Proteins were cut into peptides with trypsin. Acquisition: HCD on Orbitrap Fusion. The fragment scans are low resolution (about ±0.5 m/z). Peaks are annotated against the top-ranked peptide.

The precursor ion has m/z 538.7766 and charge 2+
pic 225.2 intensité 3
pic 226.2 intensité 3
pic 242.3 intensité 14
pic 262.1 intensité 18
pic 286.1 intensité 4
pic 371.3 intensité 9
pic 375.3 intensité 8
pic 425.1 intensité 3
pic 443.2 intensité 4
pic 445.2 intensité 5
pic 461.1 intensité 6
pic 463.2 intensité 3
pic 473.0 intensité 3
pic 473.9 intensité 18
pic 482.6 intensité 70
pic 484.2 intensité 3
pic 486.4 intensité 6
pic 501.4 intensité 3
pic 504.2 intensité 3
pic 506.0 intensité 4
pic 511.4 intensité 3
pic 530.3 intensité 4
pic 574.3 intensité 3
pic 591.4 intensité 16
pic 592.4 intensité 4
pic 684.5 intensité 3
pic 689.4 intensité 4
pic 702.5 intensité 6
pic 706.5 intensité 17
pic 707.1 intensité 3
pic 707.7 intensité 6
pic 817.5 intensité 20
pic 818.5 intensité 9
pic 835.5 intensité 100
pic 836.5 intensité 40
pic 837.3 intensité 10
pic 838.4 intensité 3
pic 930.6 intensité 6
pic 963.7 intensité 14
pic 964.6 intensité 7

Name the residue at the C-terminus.
It is lysine (K).

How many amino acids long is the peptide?
Its length is 9 residues.

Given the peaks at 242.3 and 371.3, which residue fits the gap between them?
The interval measures 129.0 and matches glutamate (E), residue mass 129.0.

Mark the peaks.
262.1 (y2 +DK); 375.3 (y3 +I); 591.4 (y5 +SE); 706.5 (y6 +D); 835.5 (y7 +E); 963.7 (y8 +K); 482.6 (y8²⁺); 242.3 (b2 +LK); 371.3 (b3 +E); 702.5 (b6 +DSE); 930.6 (b8 +ID); 574.3 (y5-NH3); 689.4 (y6-NH3); 817.5 (y7-H2O); 225.2 (b2-NH3); 684.5 (b6-H2O); 592.4 (y5 M+1); 836.5 (y7 M+1); 964.6 (y8 M+1)

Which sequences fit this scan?
LKEDSEIDK
Probability correct: 0.99

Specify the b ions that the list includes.
b2, b3, b6 and b8.

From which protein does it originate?
UPF0548 protein At2g17695 (At2g17695, Q8GXB1), residues 41 to 49; number of other genes with the same peptide: 1.

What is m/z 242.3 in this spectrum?
m/z 242.3 is assigned as b2, that is, the first 2 residues (LK), charge 1+.